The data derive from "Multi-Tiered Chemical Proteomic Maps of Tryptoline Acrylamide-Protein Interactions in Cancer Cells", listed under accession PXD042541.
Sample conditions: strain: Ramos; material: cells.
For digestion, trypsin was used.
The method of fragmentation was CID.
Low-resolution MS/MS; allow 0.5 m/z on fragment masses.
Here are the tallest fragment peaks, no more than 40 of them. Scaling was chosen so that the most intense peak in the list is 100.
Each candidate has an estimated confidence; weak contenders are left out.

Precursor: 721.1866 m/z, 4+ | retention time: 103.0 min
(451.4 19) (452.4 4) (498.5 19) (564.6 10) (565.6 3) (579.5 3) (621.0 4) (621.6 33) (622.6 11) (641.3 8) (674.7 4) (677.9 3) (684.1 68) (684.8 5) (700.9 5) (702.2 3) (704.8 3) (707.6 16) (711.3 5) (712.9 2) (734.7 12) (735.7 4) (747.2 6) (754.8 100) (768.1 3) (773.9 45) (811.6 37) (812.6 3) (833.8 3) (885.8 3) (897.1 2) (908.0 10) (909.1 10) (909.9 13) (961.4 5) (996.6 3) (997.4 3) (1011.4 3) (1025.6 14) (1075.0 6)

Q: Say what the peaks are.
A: 451.4 -> y1, 564.6 -> y2, 621.6 -> y3, 734.7 -> y4, 833.8 -> y5, 747.2 -> b7²⁺, 1025.6 -> b12²⁺, 684.1 -> b12³⁺, 1075.0 -> b13²⁺, 754.8 -> b14³⁺, 773.9 -> b15³⁺, 811.6 -> b8²⁺ or b16³⁺, 452.4 -> y1 isotope, 565.6 -> y2 isotope, 622.6 -> y3 isotope, 735.7 -> y4 isotope

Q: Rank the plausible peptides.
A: (tmtpro)-LLREEK(tmtpro)DELGEQVLGLK(tmtpro) 0.99

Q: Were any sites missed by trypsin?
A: The chain stayed uncut after R3 and K6, which makes 2.

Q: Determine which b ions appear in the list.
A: b7, b12, b13, b14 and b15.